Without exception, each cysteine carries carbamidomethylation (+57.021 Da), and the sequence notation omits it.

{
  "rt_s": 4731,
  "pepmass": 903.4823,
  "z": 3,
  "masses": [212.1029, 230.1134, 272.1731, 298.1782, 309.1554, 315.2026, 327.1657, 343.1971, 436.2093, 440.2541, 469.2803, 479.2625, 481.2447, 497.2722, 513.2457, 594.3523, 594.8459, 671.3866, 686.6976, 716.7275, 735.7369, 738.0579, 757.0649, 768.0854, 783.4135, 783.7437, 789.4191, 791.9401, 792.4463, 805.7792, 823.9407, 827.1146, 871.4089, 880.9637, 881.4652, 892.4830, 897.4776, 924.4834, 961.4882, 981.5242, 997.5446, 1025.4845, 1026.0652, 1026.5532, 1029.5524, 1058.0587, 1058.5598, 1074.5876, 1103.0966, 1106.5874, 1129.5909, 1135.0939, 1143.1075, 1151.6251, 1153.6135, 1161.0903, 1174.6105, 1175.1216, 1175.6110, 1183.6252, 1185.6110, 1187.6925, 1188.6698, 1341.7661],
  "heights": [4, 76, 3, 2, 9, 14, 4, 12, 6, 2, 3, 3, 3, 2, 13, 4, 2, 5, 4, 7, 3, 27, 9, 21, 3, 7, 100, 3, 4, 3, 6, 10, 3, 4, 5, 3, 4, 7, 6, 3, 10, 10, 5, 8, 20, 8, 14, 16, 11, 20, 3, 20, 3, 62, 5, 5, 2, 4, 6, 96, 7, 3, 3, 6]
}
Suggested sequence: TGALPGPGPLSNPR[Dimethyl]LGGLPGPGPM[Oxidation]SNPR
P(correct): 0.35
Not ruled out: other, probability 0.65
Precursor neutral mass: 2707.425 Da
Fragment assignments: b3-H2O 212.1029, b3 230.1134, y2 272.1731, int(PLS) 298.1782, int(PGPG) 309.1554, a4 315.2026, b4 343.1971, y8++ 436.2093, b5 440.2541, a6 469.2803, b6-H2O 479.2625, y10-CH4SO++ 481.2447, b6 497.2722, y10++ 513.2457, y16-CH4SO++ 791.9401, y16-CH4SO++ 13C 792.4463, y16++ 823.9407, y25+++ 827.1146, y8 871.4089, y17++ 880.9637, y17++ 13C 881.4652, y18-CH4SO++ 892.4830, precursor-H2O+++ 897.4776, y18++ 924.4834, y10-CH4SO 961.4882, y20-CH4SO++ 997.5446, y10 1025.4845, y21-CH4SO++ 1026.0652, y20++ 1029.5524, y21++ 1058.0587, y21++ 13C 1058.5598, y22-CH4SO++ 1074.5876, y23-CH4SO++ 1103.0966, y22++ 1106.5874, y23++ 1135.0939, y24-CH4SO++ 1151.6251, b25-NH3++ 1153.6135, y24-H2O++ 1174.6105, y24-NH3++ 1175.1216, y24++ 1183.6252

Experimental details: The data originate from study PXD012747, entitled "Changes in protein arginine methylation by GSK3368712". Organism(s): Homo sapiens. Digestion enzyme: trypsin. Fragmentation | HCD.